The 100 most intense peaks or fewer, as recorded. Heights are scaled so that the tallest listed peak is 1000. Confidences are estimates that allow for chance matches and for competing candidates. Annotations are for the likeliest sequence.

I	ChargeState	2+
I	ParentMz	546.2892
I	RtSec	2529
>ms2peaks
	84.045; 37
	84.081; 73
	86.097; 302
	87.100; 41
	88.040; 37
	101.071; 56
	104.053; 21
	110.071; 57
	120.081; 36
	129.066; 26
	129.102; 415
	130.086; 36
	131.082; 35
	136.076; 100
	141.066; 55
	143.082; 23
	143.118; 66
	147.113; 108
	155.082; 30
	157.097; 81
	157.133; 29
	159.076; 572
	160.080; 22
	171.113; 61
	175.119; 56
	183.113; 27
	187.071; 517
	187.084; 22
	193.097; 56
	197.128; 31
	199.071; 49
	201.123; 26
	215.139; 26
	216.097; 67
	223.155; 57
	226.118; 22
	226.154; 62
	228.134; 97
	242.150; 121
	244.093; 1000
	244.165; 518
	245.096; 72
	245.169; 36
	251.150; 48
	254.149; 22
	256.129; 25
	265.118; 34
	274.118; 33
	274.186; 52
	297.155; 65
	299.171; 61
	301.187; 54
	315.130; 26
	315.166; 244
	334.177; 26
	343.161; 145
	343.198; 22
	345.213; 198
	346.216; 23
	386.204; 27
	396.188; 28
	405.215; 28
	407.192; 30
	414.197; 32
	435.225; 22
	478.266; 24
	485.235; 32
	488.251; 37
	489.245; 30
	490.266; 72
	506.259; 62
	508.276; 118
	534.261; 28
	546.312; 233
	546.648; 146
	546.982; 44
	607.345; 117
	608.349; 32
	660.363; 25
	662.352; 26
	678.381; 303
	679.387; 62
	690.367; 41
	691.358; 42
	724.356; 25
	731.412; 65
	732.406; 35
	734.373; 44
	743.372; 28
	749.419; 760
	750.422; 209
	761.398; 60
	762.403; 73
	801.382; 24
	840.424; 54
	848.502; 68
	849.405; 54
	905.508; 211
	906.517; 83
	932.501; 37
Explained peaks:
y1 147.113
y2 244.165
y3 345.213
y4 508.276
y5 607.345
y6 678.381
y7 749.419
y9 905.508
b2 187.071
b3 244.093
b4 343.161
b5 414.197
b6 485.235
y1-H2O 129.102
y1-NH3 130.086
y2-H2O 226.154
y4-H2O 490.266
y7-H2O 731.412
b5-H2O 396.188
a1 88.040
a2 159.076
a3 216.097
a4 315.166
a5 386.204
internal AG-CO 101.071
internal AG 129.066
internal AA 143.082
internal VA-CO 143.118
internal GV 157.097
internal VA 171.113
internal AGV 228.134
internal VAA 242.150
internal YT 265.118
internal AGVA 299.171
internal AVY 334.177
internal AAVY 405.215
internal AVYT 435.225
immonium K-NH3 84.081
immonium Y 136.076
a2 isotope 160.080
b3 isotope 245.096
y2 isotope 245.169
y3 isotope 346.216
y5 isotope 608.349
y6 isotope 679.387
y7 isotope 750.422
y9 isotope 906.517
Putative IDs:
* DAGVAAVYTPK, very high
Precursor error: -1.9 ppm
Source protein: Methylmalonyl-CoA mutase (LMG27198_00650, A0A9W6LQ01)
Location: 627-637
Stretches of unproven order: D1-A2

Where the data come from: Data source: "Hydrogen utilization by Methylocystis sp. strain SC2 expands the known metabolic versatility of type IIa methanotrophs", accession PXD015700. The origin of the sample is Methylocystis hydrogenophila. Conditions of this sample: strain: SC2; material: cells. Digestion of the proteins employed trypsin. Acquisition was done on Q Exactive.